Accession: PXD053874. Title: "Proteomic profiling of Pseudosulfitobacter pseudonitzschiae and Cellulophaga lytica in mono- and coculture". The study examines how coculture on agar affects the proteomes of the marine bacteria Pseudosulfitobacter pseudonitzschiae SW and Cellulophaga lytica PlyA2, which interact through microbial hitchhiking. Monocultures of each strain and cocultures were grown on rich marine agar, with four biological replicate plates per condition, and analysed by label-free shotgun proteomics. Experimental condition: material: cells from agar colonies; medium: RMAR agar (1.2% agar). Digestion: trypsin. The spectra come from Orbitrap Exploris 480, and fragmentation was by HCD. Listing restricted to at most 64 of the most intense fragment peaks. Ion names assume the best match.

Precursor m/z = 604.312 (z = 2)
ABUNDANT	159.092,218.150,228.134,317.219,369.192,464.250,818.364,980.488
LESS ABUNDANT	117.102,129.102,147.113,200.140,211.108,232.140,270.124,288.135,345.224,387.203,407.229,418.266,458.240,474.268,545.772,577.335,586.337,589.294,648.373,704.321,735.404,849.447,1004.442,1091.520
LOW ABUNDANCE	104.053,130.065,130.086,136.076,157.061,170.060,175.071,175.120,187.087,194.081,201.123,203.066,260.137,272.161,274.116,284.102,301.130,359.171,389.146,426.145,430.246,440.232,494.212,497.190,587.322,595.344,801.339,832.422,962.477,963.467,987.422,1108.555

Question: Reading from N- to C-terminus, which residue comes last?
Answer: K (lysine).

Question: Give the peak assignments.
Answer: 147.11 y1, 407.23 y3, 464.25 y4, 577.34 y5, 648.37 y6, 735.40 y7, 849.45 y8, 980.49 y9, 1108.56 y10, 228.13 b2, 359.17 b3, 129.10 y1-H2O, 130.09 y1-NH3, 832.42 y8-NH3, 962.48 y9-H2O, 963.47 y9-NH3, 1091.52 y10-NH3, 545.77 y10-H2O 2+, 211.11 b2-NH3, 200.14 a2, 272.16 int. SAI, 104.05 immonium M, 136.08 immonium Y

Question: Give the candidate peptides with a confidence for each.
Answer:
* VQMNSAIGPYK: 0.99